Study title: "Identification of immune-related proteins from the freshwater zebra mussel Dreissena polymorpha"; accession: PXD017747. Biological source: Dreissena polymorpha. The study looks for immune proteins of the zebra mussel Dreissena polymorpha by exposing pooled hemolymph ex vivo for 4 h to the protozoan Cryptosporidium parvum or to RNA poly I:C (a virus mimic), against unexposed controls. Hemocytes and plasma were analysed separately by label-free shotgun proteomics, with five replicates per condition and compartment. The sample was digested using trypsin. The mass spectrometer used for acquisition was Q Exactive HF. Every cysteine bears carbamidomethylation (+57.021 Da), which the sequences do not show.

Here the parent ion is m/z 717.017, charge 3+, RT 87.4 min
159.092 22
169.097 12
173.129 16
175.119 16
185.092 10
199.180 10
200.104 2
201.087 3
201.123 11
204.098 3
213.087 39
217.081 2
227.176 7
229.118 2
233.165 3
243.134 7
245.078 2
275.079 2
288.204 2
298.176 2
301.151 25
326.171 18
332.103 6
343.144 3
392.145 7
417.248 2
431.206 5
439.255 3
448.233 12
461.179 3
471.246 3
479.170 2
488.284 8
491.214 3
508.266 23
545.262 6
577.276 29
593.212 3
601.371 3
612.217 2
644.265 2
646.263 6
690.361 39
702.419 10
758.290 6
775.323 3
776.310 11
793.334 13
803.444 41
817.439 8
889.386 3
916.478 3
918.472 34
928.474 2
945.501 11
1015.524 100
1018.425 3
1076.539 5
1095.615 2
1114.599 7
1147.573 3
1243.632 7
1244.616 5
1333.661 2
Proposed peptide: SLNCGNFLEVPDIIECLR
Certainty: 99%
PTMs: only the fixed ones
Formula: C92H149N25O30S2
Calculated mass: 2148.0344 Da
Explained intensity: 73%
Bond coverage: 13 of 17
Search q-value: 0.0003
From protein: Carboxylic ester hydrolase (DPMN_140270, A0A9D4G7A5)
Position in protein: 283-300
Species: Dreissena polymorpha
Order taken from the database: S1-L2, N3-N6
Matched peaks: a2 = 173.129, y1 = 175.119, internal PD-CO = 185.092, internal II-CO = 199.180, b2 = 201.123, internal PD = 213.087, internal II = 227.176, internal EV = 229.118, internal LE = 243.134, internal NC = 275.079, y2 = 288.204, internal EVP = 326.171, internal NCG = 332.103, y3-NH3 = 431.206, internal LEVP = 439.255, y3 = 448.233, internal DIIE = 471.246, internal CGNF = 479.170, y8^2 = 508.266, y4 = 577.276, b6 = 646.263, y5 = 690.361, b7-H2O = 775.323, b7-NH3 = 776.310, b7 = 793.334, y6 = 803.444, b8-NH3 = 889.386, y7 = 918.472, y8 = 1015.524, b9-NH3 = 1018.425, y9 = 1114.599, y10 = 1243.632